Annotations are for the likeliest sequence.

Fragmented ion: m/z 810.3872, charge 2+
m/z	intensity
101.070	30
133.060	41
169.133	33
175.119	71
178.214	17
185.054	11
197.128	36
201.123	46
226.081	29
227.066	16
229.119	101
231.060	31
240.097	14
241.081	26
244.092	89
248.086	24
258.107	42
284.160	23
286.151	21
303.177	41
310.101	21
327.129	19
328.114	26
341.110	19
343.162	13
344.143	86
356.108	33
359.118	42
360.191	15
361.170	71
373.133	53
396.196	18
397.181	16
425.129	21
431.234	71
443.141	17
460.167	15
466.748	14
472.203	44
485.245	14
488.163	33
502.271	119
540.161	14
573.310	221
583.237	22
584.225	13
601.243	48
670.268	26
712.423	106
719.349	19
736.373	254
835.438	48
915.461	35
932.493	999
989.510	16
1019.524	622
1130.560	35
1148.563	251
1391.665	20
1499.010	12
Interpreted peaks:
Imm-Q: 101.070
int. PV-28: 169.133
y1: 175.119
int. PV: 197.128
a2: 201.123
b2: 229.119
int. DD: 231.060
int. QE-18: 240.097
int. DQ: 244.092
int. QE: 258.107
int. SPV: 284.160
y2-17: 286.151
y2: 303.177
b3: 344.143
int. DDQ: 359.118
int. PVY: 360.191
int. DQE: 373.133
y3: 431.234
int. DQES: 460.167
y8^2: 466.748
b4: 472.203
y4-17: 485.245
int. DDQE: 488.163
y4: 502.271
y5: 573.310
b5-18: 583.237
b5-17: 584.225
b5: 601.243
b6-18: 670.268
y6-17: 719.349
y6: 736.373
y7: 835.438
y8-17: 915.461
y8: 932.493
y9: 1019.524
y10-18: 1130.560
y10: 1148.563
y12: 1391.665
Peptide call: LDDQESPVYAAQQR
Reliability: almost certain
Modified residues: none | Formula: C68H106N20O26 | Monoisotopic mass: 1618.7587 Da | Precursor mass error: +0.7 ppm | Matched intensity: 86% | Backbone bonds with an ion: 12 of 13 | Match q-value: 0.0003 | Neutral mass: 1618.760 Da

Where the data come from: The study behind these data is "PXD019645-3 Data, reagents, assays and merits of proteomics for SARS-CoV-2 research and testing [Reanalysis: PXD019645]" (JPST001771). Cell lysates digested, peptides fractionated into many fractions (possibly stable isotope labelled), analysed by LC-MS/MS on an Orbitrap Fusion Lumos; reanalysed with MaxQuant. Protease: trypsin. Which instrument? Orbitrap Fusion Lumos.